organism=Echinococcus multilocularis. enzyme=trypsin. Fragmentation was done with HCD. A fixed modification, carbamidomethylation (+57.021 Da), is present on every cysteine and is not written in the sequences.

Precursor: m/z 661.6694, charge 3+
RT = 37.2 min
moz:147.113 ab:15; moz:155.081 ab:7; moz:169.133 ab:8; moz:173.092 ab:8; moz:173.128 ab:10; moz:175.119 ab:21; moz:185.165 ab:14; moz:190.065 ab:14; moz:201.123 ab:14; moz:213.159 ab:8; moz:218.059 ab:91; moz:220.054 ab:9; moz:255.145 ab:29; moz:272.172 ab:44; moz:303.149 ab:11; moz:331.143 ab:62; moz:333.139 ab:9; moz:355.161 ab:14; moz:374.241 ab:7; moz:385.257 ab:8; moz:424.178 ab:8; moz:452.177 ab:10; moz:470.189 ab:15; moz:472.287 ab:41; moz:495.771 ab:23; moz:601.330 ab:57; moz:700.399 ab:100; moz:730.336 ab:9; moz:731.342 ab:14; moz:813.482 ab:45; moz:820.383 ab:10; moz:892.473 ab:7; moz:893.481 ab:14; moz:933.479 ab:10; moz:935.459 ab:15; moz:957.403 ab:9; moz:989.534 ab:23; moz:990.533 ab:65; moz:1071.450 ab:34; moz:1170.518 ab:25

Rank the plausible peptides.
GTAGEGHEFANVIVESLPR
Chance of being right: 0.99
Not ruled out: none in contention

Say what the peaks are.
700.40 = y6, 601.33 = y5, 813.48 = y7, 272.17 = y2, 472.29 = y4, 1071.45 = b11, 255.15 = y2-NH3, 1170.52 = b12, 175.12 = y1, 201.12 = internal SL, 185.17 = internal VI-CO, 173.13 = internal SL-CO, 957.40 = b10, 173.09 = internal TA, 213.16 = internal VI, 385.26 = y3, 155.08 = internal TA-H2O

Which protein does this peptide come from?
MICOS complex subunit MIC60 (EmuJ_000851600, A0A068Y803), residues 436 to 454.

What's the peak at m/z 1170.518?
The signal at m/z 1170.518 corresponds to b12, namely the first 12 residues (GTAGEGHEFANV), charge 1+.

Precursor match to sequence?
The theoretical m/z is 661.6692, which gives an error of +0.3 ppm.

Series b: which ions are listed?
b10, b11 and b12.